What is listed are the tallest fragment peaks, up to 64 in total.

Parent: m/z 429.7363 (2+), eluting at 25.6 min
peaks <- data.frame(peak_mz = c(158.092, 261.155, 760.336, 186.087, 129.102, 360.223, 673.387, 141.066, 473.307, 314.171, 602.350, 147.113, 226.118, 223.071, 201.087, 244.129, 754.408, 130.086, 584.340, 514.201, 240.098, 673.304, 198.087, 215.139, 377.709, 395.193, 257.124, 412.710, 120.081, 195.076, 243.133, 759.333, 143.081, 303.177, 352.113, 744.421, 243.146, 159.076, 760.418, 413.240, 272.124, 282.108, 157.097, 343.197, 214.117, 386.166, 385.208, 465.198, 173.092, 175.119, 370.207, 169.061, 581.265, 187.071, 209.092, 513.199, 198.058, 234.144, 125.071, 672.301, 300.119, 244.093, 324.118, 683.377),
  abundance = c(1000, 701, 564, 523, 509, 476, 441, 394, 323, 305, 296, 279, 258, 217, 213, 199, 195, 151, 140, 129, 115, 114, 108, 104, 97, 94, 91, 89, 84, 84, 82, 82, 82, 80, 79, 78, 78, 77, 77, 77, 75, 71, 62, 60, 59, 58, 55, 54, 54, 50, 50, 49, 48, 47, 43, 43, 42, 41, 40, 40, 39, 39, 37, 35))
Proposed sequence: NAAEIVNK
Match confidence: confident
Elemental formula: C36H63N11O13 | Monoisotopic mass: 857.4607 Da | Matched intensity: 65% | Taxon: Marchantia polymorpha | Neutral mass: 857.458 Da
Matched peaks:
m/z 129.102: y1-18
m/z 130.086: y1-17
m/z 143.081: int. AA
m/z 147.113: y1
m/z 158.092: a2
m/z 169.061: b2-17
m/z 173.092: int. AE-28
m/z 186.087: b2
m/z 201.087: int. AE
m/z 214.117: int. VN
m/z 215.139: int. EI-28
m/z 240.098: b3-17
m/z 243.133: int. EI
m/z 243.146: y2-18
m/z 244.129: y2-17
m/z 257.124: b3
m/z 261.155: y2
m/z 272.124: int. AAE
m/z 314.171: int. AEI
m/z 343.197: y3-17
m/z 360.223: y3
m/z 385.208: int. AAEI
m/z 386.166: b4
m/z 413.240: int. AEIV
m/z 473.307: y4
m/z 584.340: y5-18
m/z 602.350: y5
m/z 673.387: y6
m/z 744.421: y7

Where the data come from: The origin of the sample is Marchantia polymorpha. Digestion protease: trypsin. Fragmentation: HCD; instrument: Orbitrap Exploris 480.